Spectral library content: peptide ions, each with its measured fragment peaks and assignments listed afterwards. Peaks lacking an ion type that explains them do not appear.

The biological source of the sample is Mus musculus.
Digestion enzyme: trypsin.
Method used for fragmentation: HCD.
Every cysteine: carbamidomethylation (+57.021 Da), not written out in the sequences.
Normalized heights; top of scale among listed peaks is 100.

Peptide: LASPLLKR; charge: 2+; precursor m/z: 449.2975
70.066  71 [Imm-P]
84.081  25 [Imm-K-NH3]
86.097  100 [Imm-L/I]
112.086  7 [Imm-R-NH3]
157.133  32 [a2+]
175.119  54 [y1+]
185.128  36 [b2+]
313.721  31 [y5++]
348.231  10 [y6-H2O++]
357.236  27 [y6++]
416.296  10 [y3+]
626.432  17 [y5+]
ID confidence: very likely

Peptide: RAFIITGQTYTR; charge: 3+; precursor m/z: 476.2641
101.071  22 [Imm-Q]
120.081  55 [Imm-F]
136.076  35 [Imm-Y]
158.093  9 [y1-NH3+]
175.119  40 [y1+]
259.141  9 [y2-NH3+]
276.167  18 [y2+]
375.214  27 [b3+]
439.230  22 [y3+]
460.304  36 [a4+]
488.298  100 [b4+]
540.277  47 [y4+]
573.386  28 [a5+]
601.382  46 [b5+]
668.333  17 [y5+]
702.431  8 [b6+]
708.336  11 [y6-NH3+]
725.359  35 [y6+]
826.405  33 [y7+]
ID confidence: near certain